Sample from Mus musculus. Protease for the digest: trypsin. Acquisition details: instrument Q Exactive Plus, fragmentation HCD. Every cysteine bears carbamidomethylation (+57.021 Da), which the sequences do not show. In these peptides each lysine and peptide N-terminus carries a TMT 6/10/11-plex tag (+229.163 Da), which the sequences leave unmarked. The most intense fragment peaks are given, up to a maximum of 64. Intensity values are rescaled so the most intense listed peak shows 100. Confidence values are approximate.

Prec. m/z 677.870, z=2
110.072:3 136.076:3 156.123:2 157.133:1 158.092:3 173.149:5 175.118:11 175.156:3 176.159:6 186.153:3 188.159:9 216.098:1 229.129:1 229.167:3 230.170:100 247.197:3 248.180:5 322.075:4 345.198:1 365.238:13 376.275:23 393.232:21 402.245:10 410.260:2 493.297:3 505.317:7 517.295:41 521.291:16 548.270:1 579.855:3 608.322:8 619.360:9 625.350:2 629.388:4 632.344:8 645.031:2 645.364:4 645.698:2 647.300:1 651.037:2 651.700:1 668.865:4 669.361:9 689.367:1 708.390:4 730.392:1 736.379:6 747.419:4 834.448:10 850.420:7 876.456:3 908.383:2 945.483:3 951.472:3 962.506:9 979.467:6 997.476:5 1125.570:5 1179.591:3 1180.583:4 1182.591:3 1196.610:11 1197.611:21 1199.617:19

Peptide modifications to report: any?
No modification to report.

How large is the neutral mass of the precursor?
1353.725 Da, from (m/z − 1.00728) × 2.

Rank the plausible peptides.
YQSQNEK
Confidence in the match: 99%
Also possible: none found

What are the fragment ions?
immonium Y (136.076), whole tag (230.170), a1 (365.238), y1 (376.275), b1 (393.232), a2 (493.297), y2 (505.317), b2 (521.291), b3 (608.322), y3 (619.360), prec-H2O^2 (668.865), prec-NH3^2 (669.361), a4 (708.390), y4-NH3 (730.392), b4 (736.379), y4 (747.419), y5 (834.448), b5 (850.420), y6-NH3 (945.483), a6 (951.472), y6 (962.506), b6 (979.467)

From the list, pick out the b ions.
b1, b2, b3, b4, b5 and b6.

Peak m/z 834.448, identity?
The m/z 834.448 peak is y5, meaning the last 5 residues (SQNEK), charge 1+.

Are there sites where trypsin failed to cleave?
No.

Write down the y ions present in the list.
y1, y2, y3, y4, y5 and y6.